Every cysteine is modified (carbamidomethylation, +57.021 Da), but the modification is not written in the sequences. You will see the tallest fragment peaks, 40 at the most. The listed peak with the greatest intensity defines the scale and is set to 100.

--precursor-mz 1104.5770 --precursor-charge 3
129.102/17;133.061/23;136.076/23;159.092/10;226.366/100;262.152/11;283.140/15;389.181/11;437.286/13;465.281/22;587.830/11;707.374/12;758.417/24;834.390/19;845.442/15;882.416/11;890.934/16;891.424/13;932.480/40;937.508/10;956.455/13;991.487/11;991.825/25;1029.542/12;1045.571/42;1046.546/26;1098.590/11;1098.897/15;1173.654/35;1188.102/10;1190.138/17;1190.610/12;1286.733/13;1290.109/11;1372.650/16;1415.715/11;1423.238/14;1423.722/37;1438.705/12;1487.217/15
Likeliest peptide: IITHPNFNGNTLDN[Deamidated]DIMLIKLSSPATLNSR isolated at M+1
Conf.: 55%
Not ruled out: IITHPNFNGN[Deamidated]TLDNDIMLIKLSSPATLNSR isolated at M+1, 35%
Taxon: Sus scrofa
Fragment matches for the first candidate: [(262.152, "y2"), (437.286, "a4"), (465.281, "b4"), (758.417, "y7"), (834.390, "b15²⁺"), (845.442, "y8"), (882.416, "b16-NH3²⁺"), (890.934, "b16²⁺"), (932.480, "y9"), (937.508, "y17²⁺"), (956.455, "b17²⁺"), (1045.571, "y10"), (1173.654, "y11"), (1190.138, "b21²⁺"), (1286.733, "y12"), (1423.722, "y26²⁺")]

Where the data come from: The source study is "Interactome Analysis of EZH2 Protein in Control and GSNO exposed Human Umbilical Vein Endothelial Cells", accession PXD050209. Taxon: Homo sapiens. The sample: strain: HUVEC; material: endothelial cell lysate; extract: EZH2 immunoprecipitate. Digestion of the proteins employed trypsin. Mass spectrometer: Orbitrap Exploris 240. Fragmentation method: HCD.